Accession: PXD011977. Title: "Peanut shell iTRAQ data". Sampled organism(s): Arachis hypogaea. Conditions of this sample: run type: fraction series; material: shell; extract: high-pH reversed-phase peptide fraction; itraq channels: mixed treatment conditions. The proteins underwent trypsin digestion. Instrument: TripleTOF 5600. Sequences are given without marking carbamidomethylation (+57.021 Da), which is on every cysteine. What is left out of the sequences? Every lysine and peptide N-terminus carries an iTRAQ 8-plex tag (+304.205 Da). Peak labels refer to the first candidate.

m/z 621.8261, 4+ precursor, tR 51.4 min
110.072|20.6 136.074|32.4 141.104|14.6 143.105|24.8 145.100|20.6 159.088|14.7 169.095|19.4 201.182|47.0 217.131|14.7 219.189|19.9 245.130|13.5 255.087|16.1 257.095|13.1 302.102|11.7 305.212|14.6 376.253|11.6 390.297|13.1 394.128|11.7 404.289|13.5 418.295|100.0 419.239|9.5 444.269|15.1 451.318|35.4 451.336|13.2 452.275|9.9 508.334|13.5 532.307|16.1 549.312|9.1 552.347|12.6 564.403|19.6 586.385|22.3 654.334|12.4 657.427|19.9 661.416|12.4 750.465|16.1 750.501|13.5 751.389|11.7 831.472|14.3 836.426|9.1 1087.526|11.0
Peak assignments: 110.072 imm H, 136.074 imm Y, 305.212 tag ion, 390.297 a1, 418.295 b1, 444.269 y4²⁺, 451.318 y1, 564.403 y2, 586.385 b3, 657.427 b4
Peptide: LPAAYDDAVETFHWIK
Chance of being right: 0.90
Modifications: only the fixed ones
Chemical formula: C103[13C]14H174N26[15N]2O31
Theoretical neutral mass: 2483.3310 Da
Error: -22.4 ppm
Bond coverage: 6 of 15
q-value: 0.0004
Taxon: Arachis hypogaea
Residues whose order the peaks leave open: P2-A3, Y5-F12, H13-W14